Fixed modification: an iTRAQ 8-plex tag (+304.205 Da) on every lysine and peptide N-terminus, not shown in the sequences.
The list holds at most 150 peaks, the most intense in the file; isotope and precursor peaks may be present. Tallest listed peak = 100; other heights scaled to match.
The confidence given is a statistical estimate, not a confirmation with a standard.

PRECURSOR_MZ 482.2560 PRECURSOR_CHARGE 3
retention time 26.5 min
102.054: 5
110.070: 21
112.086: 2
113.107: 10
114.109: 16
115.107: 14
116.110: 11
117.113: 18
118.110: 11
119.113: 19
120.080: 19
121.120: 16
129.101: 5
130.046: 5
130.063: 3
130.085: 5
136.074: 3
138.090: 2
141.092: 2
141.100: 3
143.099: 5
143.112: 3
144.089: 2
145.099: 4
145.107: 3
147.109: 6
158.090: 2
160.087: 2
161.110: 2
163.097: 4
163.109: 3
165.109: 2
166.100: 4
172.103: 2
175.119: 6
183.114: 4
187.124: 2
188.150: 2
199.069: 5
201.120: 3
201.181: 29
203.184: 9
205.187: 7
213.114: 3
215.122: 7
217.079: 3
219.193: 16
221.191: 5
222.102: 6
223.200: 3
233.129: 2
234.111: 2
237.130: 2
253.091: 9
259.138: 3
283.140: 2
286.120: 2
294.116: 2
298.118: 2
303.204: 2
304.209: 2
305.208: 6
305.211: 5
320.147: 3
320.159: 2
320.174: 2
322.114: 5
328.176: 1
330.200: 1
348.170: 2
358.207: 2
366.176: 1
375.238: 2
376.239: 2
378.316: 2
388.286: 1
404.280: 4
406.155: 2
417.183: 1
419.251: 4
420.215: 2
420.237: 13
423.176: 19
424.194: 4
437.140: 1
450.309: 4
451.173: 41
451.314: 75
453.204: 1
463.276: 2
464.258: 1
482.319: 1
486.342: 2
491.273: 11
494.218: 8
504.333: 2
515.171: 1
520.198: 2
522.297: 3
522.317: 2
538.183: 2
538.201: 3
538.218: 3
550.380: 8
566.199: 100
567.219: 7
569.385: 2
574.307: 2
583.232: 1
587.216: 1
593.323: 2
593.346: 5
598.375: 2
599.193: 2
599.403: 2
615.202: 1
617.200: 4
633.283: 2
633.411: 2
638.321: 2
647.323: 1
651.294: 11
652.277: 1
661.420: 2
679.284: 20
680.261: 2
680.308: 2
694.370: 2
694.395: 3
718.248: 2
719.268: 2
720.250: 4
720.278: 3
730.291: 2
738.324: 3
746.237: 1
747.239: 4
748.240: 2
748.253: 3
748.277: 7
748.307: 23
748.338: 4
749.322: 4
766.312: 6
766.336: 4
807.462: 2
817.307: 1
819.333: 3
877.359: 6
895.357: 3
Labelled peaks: 175.119 y1 +R, 375.238 y3 +VT, 522.297 y4 +F, 593.346 y5 +A, 694.395 y6 +T, 807.462 y7 +L, 420.237 b1 +D, 491.273 b2 +A, 638.321 b3 +M[+15.9949], 158.090 y1-NH3, 259.138 y2-NH3, 358.207 y3-NH3, 574.307 b3-CH4SO, 463.276 a2, 112.086 imm R-NH3, 305.211 intact tag, 113.107 reporter, 114.109 reporter, 115.107 reporter, 116.110 reporter, 117.113 reporter, 118.110 reporter, 119.113 reporter, 121.120 reporter
Best hit: DAM[+15.9949]LTAFVTR
How sure: very likely, 90%
Competing matches: none in contention
Modified residues: oxidation on M3 | Chemical formula: C56[13C]7H105N16[15N]O19S | Monoisotopic mass: 1443.7699 Da | Error: -16.4 ppm | Bond coverage: 8 of 9 | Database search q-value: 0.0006 | From protein: Amino acid transporter (TEU_10045, A0A097QVZ0)

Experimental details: The biological material was derived from Thermococcus eurythermalis. The sample: strain: A501; material: cells; medium: Thermococcales rich medium; genome: CP008887-CP008888. Proteins were cut into peptides with trypsin. The data come from TripleTOF 5600.